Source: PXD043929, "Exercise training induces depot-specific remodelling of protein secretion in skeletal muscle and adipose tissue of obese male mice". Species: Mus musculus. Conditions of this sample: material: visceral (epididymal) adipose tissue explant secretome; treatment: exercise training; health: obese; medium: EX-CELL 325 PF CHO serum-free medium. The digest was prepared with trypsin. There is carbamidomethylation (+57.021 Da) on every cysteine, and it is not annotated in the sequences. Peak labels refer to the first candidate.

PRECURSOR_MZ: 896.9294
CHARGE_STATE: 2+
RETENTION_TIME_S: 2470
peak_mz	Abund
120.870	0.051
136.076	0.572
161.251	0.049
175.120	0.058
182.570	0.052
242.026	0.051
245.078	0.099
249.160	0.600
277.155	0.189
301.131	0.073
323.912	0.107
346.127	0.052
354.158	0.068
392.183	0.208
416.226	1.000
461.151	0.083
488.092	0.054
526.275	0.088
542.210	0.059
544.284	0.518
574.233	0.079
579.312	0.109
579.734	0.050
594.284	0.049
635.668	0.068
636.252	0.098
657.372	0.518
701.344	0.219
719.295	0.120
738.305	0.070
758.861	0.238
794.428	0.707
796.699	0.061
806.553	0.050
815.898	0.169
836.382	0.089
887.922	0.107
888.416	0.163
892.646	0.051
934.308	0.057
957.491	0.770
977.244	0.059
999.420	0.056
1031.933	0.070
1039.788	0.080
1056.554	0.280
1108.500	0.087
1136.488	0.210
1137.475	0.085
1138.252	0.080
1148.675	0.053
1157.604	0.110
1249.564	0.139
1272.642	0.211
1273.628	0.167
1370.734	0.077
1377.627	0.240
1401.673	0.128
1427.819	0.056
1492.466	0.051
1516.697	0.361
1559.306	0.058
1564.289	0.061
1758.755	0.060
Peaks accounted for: imm(Y) (136.076), y1 (175.120), int DE (245.078), a2 (249.160), b2 (277.155), int YH (301.131), int EDT (346.127), b3 (392.183), y4 (416.226), int DEDT (461.151), y5-H2O (526.275), y5 (544.284), y10++ (579.312), b5 (636.252), y6 (657.372), y12++ (701.344), b6-H2O (719.295), y13++ (758.861), y7 (794.428), b7 (836.382), parent-H2O++ (887.922), parent-NH3++ (888.416), y8 (957.491), b8 (999.420), y9 (1056.554), a9 (1108.500), b9 (1136.488), y10 (1157.604), b10 (1249.564), y11 (1272.642), b11 (1377.627), y12 (1401.673), y13 (1516.697)
Plausible peptides:
1. YLDEDTVYHLQPSGR (confidence 0.99)
Mods: none
Elemental formula: C79H117N21O27
Cleavages seen: 11 of 14
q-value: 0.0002
Protein match: S-adenosylmethionine synthase isoform type-1 (Mat1a, Q91X83)
Residues: 236-250
Protein's organism: Mus musculus
Order taken from the database: Y1-L2, P12-G14